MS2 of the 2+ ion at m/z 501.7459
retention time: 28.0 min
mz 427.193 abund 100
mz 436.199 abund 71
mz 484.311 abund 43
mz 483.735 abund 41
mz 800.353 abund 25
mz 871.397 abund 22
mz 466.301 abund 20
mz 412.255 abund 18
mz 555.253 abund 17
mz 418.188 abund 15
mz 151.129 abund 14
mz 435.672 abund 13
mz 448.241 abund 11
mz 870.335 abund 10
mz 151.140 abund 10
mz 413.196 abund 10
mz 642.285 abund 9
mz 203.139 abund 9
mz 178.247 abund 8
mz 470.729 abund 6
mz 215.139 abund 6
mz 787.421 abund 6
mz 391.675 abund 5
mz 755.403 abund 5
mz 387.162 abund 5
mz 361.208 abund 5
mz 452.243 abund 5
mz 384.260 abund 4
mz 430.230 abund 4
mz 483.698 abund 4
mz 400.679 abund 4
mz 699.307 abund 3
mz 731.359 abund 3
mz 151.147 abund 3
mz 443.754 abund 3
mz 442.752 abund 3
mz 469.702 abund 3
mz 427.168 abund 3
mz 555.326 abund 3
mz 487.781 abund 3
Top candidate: DRDPASGTAL
Assignment confidence: 0.99
Modified residues: none
Chemical formula: C40H67N13O17
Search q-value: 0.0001
Source protein: Cytoplasmic dynein 1 heavy chain 1 (DYNC1H1, Q14204)
Residues whose order the peaks leave open: D1-R2, P4-A5
Peak annotations: 203.139 (y2), 361.208 (y4), 448.241 (y5), 731.359 (y8), 387.162 (b3), 555.253 (b5), 642.285 (b6), 699.307 (b7), 800.353 (b8), 400.679 (b8++), 871.397 (b9), 436.199 (b9++), 430.230 (y5-H2O), 391.675 (b8-H2O++), 427.193 (b9-H2O++)

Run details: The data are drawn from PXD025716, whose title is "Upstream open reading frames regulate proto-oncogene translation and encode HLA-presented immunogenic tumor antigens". The sample was taken from Homo sapiens. Conditions of this sample: material: CD34-enriched hematopoietic progenitor cells from mobilized blood; clinical group: benign (no hematological malignancy); extract: HLA class I peptides (W6/32 immunoaffinity); method: nano-LC-MS/MS, Orbitrap Fusion Lumos, CID, positive. Prep note: protease digestion skipped. Peptides were fragmented with CID.